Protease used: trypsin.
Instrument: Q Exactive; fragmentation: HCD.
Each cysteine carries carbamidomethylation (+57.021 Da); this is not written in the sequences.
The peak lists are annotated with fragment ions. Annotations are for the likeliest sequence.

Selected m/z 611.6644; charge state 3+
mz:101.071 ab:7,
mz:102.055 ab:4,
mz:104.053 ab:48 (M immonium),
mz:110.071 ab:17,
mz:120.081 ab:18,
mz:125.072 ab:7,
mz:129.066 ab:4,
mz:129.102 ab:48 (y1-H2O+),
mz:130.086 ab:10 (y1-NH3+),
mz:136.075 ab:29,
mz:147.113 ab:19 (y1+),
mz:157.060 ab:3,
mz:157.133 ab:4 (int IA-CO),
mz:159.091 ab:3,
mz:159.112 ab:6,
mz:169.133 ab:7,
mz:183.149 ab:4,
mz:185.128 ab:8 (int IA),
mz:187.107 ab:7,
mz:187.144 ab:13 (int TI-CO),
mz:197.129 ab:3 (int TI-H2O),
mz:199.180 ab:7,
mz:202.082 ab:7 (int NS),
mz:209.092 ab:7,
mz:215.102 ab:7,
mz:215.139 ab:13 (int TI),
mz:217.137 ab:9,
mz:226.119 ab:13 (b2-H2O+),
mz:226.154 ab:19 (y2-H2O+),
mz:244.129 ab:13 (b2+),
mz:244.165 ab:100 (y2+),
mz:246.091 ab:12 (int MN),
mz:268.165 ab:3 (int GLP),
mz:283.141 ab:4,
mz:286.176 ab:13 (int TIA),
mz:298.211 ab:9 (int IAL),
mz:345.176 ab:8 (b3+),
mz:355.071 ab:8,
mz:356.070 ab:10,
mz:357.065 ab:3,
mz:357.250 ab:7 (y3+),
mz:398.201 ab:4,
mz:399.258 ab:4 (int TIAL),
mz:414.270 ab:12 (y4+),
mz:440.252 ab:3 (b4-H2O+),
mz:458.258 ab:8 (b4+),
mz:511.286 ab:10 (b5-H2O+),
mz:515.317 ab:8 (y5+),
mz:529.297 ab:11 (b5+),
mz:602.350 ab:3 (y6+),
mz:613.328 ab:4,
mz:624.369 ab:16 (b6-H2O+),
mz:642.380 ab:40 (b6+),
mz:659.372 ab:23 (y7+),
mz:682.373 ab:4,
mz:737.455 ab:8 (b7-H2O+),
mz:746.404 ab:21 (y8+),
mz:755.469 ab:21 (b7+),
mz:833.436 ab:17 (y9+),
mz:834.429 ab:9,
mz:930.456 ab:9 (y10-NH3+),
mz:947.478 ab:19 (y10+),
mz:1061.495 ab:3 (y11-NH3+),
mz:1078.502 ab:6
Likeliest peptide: DKTIALIMNSSGSTGLPK 0.99
Formula: C78H137N21O27S | Calculated monoisotopic mass: 1831.9713 Da | Precursor error: +0.0 ppm | Explained intensity: 75% | Bonds covered: 16 of 17 | Precursor neutral mass: 1831.971 Da